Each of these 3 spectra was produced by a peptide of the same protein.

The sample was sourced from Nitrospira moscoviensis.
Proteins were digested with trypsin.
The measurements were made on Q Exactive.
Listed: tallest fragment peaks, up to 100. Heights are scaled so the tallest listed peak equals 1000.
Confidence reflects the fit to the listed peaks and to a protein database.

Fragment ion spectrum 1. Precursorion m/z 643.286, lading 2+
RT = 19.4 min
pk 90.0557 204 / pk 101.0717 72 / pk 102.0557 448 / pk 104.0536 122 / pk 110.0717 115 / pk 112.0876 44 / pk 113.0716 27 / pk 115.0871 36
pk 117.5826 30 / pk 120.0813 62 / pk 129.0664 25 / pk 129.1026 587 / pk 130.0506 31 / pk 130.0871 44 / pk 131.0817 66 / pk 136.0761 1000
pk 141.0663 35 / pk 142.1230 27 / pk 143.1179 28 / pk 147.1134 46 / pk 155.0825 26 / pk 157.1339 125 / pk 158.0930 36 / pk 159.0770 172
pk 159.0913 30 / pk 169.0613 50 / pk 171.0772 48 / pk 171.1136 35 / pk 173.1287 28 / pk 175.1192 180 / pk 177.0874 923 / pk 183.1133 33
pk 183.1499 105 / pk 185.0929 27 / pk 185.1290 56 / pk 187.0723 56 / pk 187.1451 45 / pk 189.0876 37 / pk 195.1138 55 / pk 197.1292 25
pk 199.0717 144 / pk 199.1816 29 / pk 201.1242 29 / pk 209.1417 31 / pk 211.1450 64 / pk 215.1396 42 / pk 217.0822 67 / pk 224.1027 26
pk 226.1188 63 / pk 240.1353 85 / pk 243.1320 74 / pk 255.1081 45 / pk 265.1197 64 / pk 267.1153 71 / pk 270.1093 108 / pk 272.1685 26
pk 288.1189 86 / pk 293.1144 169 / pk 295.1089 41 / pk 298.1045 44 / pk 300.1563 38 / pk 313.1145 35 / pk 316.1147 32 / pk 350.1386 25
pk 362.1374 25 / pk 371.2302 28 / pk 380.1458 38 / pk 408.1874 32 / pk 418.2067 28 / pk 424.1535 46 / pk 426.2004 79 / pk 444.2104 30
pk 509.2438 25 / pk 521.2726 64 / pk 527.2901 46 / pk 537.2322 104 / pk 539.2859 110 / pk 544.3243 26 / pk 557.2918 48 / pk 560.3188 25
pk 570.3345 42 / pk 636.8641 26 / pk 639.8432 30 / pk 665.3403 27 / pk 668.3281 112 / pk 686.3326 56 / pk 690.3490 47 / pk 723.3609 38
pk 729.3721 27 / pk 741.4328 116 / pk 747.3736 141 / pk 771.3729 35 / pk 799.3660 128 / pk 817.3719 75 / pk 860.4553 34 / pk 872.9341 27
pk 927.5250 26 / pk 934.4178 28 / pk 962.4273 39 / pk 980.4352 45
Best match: EGEKLEMYESA (very high)
Peak assignments: y1 at 90.06 | a1 at 102.06 | imm M at 104.05 | imm Y at 136.08 | a2 at 159.08 | b2-H2O at 169.06 | y2 at 177.09 | b2 at 187.07 | internal ES-CO at 189.09 | internal ES-H2O at 199.07 | internal ES at 217.08 | internal YE-CO at 265.12 | a3 at 288.12 | internal YE at 293.11 | b3-H2O at 298.10 | b3 at 316.11 | internal YES-H2O at 362.14 | internal EKL at 371.23 | internal YES at 380.15 | internal EMY at 424.15 | b4-H2O at 426.20 | b4 at 444.21 | b5-H2O at 539.29 | b5 at 557.29 | b6-H2O at 668.33 | b6 at 686.33 | b7-H2O at 799.37 | b7 at 817.37 | b8-H2O at 962.43 | b8 at 980.44

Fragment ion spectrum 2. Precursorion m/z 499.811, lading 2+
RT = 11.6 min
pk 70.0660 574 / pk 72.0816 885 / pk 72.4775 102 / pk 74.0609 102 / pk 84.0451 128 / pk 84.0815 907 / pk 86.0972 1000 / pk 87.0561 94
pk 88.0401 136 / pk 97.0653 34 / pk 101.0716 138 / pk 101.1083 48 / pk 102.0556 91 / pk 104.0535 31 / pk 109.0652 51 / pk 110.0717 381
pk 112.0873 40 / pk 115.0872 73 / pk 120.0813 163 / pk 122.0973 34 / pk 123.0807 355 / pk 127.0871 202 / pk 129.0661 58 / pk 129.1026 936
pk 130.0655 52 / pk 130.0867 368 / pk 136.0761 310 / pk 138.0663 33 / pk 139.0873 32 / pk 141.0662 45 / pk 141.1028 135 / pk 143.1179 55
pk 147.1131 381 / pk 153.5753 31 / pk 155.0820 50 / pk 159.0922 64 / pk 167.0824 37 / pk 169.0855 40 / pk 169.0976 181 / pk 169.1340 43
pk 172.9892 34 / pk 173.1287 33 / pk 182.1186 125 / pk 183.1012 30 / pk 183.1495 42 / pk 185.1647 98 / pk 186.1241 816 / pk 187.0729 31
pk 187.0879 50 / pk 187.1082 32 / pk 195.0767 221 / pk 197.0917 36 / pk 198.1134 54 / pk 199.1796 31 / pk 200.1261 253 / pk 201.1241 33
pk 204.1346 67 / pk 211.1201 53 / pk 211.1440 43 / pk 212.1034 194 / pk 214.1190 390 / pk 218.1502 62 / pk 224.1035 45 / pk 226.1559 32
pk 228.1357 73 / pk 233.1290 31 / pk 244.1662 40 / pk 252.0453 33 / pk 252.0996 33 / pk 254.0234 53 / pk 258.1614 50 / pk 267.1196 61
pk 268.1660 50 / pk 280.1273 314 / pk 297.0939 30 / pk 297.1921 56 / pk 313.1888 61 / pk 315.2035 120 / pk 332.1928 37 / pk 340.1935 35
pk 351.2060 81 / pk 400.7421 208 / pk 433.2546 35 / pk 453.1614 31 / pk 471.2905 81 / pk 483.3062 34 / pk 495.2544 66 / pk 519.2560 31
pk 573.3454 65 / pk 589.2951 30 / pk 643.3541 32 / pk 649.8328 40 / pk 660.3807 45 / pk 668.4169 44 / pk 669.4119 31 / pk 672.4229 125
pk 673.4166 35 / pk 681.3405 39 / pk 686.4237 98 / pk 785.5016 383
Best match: VNVLNVRGK (high)
Peak assignments: imm V at 72.08 | imm K-NH3 at 84.08 | imm L/I at 86.10 | imm N at 87.06 | imm K at 101.11 | imm R-NH3 at 112.09 | y1-H2O at 129.10 | y1-NH3 at 130.09 | y1 at 147.11 | a2 at 186.12 | y2-NH3 at 187.11 | b2-NH3 at 197.09 | y2 at 204.13 | b2 at 214.12 | b3 at 313.19 | internal LNVR at 483.31 | y5 at 573.35 | y6-NH3 at 669.41 | y7 at 785.50

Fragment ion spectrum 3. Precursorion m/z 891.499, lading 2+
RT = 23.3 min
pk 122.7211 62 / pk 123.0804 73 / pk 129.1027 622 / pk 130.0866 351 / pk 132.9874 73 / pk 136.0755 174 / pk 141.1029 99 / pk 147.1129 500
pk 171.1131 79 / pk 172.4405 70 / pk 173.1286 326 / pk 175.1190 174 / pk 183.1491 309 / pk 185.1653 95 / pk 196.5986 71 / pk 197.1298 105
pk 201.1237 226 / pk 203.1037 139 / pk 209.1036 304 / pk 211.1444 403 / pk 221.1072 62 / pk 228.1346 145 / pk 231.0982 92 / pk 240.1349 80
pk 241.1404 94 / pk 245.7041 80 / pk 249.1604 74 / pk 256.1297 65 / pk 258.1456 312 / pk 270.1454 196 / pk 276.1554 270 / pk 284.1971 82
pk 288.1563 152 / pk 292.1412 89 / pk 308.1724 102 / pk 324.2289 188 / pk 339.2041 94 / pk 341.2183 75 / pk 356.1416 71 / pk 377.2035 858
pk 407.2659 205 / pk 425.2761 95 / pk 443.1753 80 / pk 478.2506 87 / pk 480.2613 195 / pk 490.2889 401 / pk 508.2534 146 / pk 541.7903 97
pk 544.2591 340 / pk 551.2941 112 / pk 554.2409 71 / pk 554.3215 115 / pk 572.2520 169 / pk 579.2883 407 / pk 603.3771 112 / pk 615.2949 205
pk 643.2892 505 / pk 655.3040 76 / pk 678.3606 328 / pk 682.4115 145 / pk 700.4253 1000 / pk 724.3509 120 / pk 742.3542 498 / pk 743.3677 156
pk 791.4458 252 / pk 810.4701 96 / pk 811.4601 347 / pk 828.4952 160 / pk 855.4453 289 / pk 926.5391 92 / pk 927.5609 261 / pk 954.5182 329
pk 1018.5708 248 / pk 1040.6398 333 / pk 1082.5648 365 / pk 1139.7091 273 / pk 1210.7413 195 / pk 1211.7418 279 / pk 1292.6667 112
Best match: SLSM(ox)HAVLVQPLLTEK (very high)
Peak assignments: y1-H2O at 129.10 | y1-NH3 at 130.09 | y1 at 147.11 | internal AV at 171.11 | a2 at 173.13 | internal PL-CO at 183.15 | b2 at 201.12 | internal TE-CO at 203.10 | internal HA at 209.10 | internal PL at 211.14 | internal VQ at 228.13 | internal TE at 231.10 | y2-H2O at 258.15 | b3-H2O at 270.15 | y2 at 276.16 | internal AVL at 284.20 | b3 at 288.16 | internal HAV at 308.17 | internal PLL at 324.23 | internal QPL at 339.20 | internal LVQ at 341.22 | internal M(ox)HA at 356.14 | y3 at 377.20 | internal PLLT at 425.28 | internal SM(ox)HA at 443.18 | y4 at 490.29 | b5-CH4SO at 508.25 | b10^2+ at 541.79 | a5 at 544.26 | b5-H2O at 554.24 | internal PLLTE at 554.32 | b5 at 572.25 | b6-CH4SO at 579.29 | y5 at 603.38 | a6 at 615.29 | b6 at 643.29 | b7-CH4SO at 678.36 | y6-H2O at 682.41 | y6 at 700.43 | b7-H2O at 724.35 | b7 at 742.35 | y14^2+ at 791.45 | y7-H2O at 810.47 | y7-NH3 at 811.46 | y7 at 828.50 | b8 at 855.45 | y8 at 927.56 | b9 at 954.52 | b10-CH4SO at 1018.57 | y9 at 1040.64 | b10 at 1082.56 | y10 at 1139.71 | y11 at 1210.74 | y11 13C at 1211.74

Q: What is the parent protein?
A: Large ribosomal subunit protein uL23 (rplW, A0A0K2G9I7).

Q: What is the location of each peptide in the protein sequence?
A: SLSMHAVLVQPLLTEK (2-17), VNVLNVRGK (56-64), EGEKLEMYESA (87-97).

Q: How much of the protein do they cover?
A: 36/97 residues (37%).